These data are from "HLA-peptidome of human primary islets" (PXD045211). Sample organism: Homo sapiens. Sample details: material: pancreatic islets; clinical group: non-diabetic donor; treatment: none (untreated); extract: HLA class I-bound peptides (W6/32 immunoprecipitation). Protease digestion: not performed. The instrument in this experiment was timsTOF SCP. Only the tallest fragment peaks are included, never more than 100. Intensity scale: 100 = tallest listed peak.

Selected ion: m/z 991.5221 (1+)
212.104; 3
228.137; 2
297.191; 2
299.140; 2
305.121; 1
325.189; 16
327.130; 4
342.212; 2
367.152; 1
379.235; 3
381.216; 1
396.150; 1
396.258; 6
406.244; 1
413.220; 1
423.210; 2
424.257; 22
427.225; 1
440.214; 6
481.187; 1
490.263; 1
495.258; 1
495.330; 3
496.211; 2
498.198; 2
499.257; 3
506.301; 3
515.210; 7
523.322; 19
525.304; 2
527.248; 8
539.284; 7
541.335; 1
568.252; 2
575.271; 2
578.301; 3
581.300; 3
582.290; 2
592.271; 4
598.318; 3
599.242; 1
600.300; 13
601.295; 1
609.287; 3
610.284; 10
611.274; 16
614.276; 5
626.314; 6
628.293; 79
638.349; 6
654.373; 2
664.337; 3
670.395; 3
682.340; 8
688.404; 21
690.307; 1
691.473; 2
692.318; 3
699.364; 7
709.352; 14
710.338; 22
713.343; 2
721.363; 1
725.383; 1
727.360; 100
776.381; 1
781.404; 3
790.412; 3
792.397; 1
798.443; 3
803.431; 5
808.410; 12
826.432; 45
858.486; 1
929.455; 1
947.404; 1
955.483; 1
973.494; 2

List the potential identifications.
TSDPNLVVF
Match confidence: 99%
Alternatives: n/a

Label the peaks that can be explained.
[(212.104, "internal PN"), (228.137, "internal NL"), (325.189, "internal PNL"), (327.130, "internal DPN"), (424.257, "internal PNLV"), (440.214, "internal DPNL"), (515.210, "b(5)"), (523.322, "internal PNLVV"), (600.300, "a(6)"), (601.295, "a(6) iso1"), (610.284, "b(6)-H2O"), (611.274, "b(6)-NH3"), (628.293, "b(6)"), (688.404, "y(6)"), (699.364, "a(7)"), (709.352, "b(7)-H2O"), (710.338, "b(7)-NH3"), (727.360, "b(7)"), (798.443, "a(8)"), (803.431, "y(7)"), (826.432, "b(8)"), (973.494, "precursor-H2O")]